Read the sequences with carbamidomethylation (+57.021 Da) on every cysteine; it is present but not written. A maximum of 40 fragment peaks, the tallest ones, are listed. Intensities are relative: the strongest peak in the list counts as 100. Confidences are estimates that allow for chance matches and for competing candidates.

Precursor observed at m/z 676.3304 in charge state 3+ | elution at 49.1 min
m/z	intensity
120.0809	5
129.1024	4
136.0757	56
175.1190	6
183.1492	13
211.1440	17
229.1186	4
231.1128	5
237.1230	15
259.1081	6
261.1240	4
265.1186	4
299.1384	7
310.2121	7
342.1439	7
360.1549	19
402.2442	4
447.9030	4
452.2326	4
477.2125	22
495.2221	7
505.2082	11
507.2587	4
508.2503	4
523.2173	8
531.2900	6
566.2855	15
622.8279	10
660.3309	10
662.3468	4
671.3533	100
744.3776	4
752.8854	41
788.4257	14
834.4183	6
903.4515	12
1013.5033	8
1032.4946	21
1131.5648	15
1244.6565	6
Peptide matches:
  [Gln->pyro-Glu]-QFTYYPLVEDKEEVQR | confident
Modifications: cyclisation to pyroglutamate on the N-terminus | Calculated monoisotopic mass: 2025.9684 Da | Error: +0.5 ppm | Source protein: Nuclear factor NF-kappa-B p100 subunit (NFKB2, Q00653) | Location: 322-337 | Organism: Homo sapiens | Neutral mass: 2025.969 Da | Stretches of unproven order: Q1-F2, V14-Q15
Explained peaks: [(175.12, "y1+"), (402.24, "y3+"), (531.29, "y4+"), (660.33, "y5+"), (788.43, "y6+"), (903.45, "y7+"), (452.23, "y7++"), (1032.49, "y8+"), (1131.56, "y9+"), (566.29, "y9++"), (1244.66, "y10+"), (622.83, "y10++"), (671.35, "y11++"), (752.89, "y12++"), (834.42, "y13++"), (259.11, "b2+"), (360.15, "b3+"), (523.22, "b4+"), (662.35, "y11-H2O++"), (744.38, "y12-NH3++"), (342.14, "b3-H2O+"), (505.21, "b4-H2O+"), (231.11, "a2+"), (495.22, "a4+"), (183.15, "int PL-CO"), (211.14, "int PL"), (229.12, "int VE"), (237.12, "int TY-CO"), (261.12, "int YP"), (265.12, "int TY"), (310.21, "int PLV"), (120.08, "immonium F"), (136.08, "immonium Y")]

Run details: Species: Homo sapiens. The digesting enzyme was trypsin. Fragmentation by HCD.